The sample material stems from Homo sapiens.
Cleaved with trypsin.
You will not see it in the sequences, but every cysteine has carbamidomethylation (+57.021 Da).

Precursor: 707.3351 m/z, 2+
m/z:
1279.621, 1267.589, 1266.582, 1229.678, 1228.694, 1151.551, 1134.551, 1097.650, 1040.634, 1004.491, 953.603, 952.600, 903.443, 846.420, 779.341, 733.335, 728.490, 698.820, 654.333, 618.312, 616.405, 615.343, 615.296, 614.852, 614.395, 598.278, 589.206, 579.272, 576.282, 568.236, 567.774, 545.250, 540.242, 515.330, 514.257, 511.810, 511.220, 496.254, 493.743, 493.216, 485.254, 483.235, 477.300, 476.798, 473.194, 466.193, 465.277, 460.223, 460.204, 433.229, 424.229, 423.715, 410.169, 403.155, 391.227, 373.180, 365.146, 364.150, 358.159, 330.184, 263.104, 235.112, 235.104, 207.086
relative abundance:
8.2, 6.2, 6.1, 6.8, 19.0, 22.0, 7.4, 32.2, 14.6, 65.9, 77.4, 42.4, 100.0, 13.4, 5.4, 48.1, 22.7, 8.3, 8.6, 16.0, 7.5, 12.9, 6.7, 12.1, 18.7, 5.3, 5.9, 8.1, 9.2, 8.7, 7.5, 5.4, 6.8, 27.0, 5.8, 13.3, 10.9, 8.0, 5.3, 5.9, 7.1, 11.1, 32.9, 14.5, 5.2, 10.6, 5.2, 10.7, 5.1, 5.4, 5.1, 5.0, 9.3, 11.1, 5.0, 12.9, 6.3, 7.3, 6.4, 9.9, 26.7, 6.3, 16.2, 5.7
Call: FDFTGIDDLENK
Conf.: firm
Chemical formula: C63H92N14O23; Calculated mass: 1412.6460 Da; Precursor mass error: +6.8 ppm; Share of listed intensity explained: 42%; Cleavages seen: 7 of 11; Protein: Replication protein A 70 kDa DNA-binding subunit (RPA1, P27694); Species: Homo sapiens; Residues the ladder does not order: D8-K12
Peaks accounted for:
- 618.312: y5
- 733.335: y6
- 846.420: y7
- 423.715: y7 2+
- 903.443: y8
- 1004.491: y9
- 1151.551: y10
- 576.282: y10 2+
- 1266.582: y11
- 263.104: b2
- 410.169: b3
- 511.220: b4
- 568.236: b5
- 493.743: y9-H2O 2+
- 567.774: y10-NH3 2+
- 235.104: a2
- 540.242: a5
- 698.820: prec-NH3 2+
- 358.159: int(DLE)
- 364.150: int(DFT)
- 1267.589: y11 iso1